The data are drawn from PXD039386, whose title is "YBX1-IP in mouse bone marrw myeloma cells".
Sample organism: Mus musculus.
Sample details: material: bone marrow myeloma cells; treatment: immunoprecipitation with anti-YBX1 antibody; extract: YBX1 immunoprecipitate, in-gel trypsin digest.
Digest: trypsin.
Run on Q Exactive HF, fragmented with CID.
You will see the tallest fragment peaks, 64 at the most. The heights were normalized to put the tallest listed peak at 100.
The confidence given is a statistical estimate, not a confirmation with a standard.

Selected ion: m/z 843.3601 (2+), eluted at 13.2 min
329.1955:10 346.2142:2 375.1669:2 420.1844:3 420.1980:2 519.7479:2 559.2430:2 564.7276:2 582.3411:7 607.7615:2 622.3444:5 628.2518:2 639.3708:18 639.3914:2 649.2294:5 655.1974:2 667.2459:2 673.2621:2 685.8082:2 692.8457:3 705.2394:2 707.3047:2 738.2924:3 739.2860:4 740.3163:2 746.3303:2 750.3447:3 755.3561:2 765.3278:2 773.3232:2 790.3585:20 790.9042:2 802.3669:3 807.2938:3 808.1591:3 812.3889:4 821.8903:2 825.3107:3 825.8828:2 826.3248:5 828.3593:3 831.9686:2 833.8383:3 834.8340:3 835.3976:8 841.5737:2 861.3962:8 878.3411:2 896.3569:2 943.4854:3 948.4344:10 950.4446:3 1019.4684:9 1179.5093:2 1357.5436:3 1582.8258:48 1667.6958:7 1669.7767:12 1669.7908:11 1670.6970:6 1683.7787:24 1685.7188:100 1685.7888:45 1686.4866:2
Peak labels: y3 (329.1955); y5 (582.3411); y6 (639.3708); y7 (790.3585); y8 (861.3962); y9 (948.4344); y10 (1019.4684); y11 (1179.5093); y13^2 (707.3047); b4 (420.1844); b6 (667.2459); b7 (738.2924); b8 (825.3107); b9 (896.3569); b13 (1357.5436); y6-NH3 (622.3444); y7-NH3 (773.3232); b6-H2O (649.2294); b8-H2O (807.2938); b9-H2O (878.3411); p-NH3^2 (834.8340); p (1685.7188)
Peptide: TGNFSC(+57.02)ASAC(+47.98)GPRPGR
Match confidence: 90%
Mods: carbamidomethylation on C6 and trioxidation on C10
Calculated mass: 1684.7046 Da
Protein match: Keratin type II (Krt83, Q61726)
Protein's organism: Mus musculus